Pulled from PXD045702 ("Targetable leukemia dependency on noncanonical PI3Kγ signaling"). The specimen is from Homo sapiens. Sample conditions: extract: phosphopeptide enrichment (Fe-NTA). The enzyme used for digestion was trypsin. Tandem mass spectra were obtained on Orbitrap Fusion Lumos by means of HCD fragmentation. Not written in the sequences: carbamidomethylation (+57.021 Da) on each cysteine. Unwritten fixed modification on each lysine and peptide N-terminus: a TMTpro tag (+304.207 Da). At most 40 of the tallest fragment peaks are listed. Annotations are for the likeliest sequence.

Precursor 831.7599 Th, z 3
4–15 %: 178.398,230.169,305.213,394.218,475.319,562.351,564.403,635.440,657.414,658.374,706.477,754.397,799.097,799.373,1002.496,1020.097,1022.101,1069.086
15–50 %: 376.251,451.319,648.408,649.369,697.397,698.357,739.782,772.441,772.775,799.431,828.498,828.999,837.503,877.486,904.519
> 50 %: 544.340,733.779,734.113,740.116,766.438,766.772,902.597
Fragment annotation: 305.213 (tag ion); 376.251 (b1); 451.319 (y1); 475.319 (b2); 544.340 (b3-H3PO4); 564.403 (y2); 635.440 (y3); 648.408 (y10-H3PO4^2+); 697.397 (y10^2+); 706.477 (y4); 799.097 (precursor-H3PO4^3+); 799.431 (precursor-H3PO4^3+ isotope); 877.486 (y14-H3PO4^2+); 902.597 (y6); 1002.496 (b7-H3PO4)
Leading candidate: AVS[+79.9663]PPPS[+79.9663]PRAS[+79.9663]PVAALK
How sure: secure, 98%
Modifications: phosphorylation on S3, phosphorylation on S7 and phosphorylation on S11
Molecular formula: C90[13C]14H178N23[15N]4O36P3
Precursor mass error: +3.5 ppm
From protein: Trinucleotide repeat-containing gene 18 protein (TNRC18, O15417)
Protein's organism: Homo sapiens